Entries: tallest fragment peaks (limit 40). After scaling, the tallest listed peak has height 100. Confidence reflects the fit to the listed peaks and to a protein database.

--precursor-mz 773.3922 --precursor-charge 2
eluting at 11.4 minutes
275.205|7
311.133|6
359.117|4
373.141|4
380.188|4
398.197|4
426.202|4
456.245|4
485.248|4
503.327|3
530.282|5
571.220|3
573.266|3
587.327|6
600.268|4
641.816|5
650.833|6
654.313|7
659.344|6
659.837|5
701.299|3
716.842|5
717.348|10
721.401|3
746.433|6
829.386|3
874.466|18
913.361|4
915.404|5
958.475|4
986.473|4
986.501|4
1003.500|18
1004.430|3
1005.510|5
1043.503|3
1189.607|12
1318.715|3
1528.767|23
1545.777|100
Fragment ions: 275.21: y2 +KK; 503.33: y4 +DL; 874.47: y7 +ENQ; 1003.50: y8 +E; 1189.61: y10 +SV; 659.34: y11^2+ +Q; 716.84: y12^2+ +D; 915.40: b8; 986.47: y8-NH3; 650.83: y11-NH3^2+; 426.20: b4-H2O; 654.31: b6-H2O; 1545.78: precursor
Best candidate: LDQSVEENQDLKK (0.99)
Modifications: none
Chemical formula: C64H108N18O26
Calculated mass: 1544.7682 Da
Backbone bonds with an ion: 8 of 12
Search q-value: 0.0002
Protein's organism: Mus musculus
Order not shown by the fragments: S4-V5, E7-N8, D10-L11

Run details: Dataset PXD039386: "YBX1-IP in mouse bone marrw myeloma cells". The sample derives from Mus musculus. Sample details: material: bone marrow myeloma cells; treatment: immunoprecipitation with anti-YBX1 antibody; extract: YBX1 immunoprecipitate, in-gel trypsin digest. Digestion was done with trypsin. The spectra come from Q Exactive HF, and fragmentation was by CID.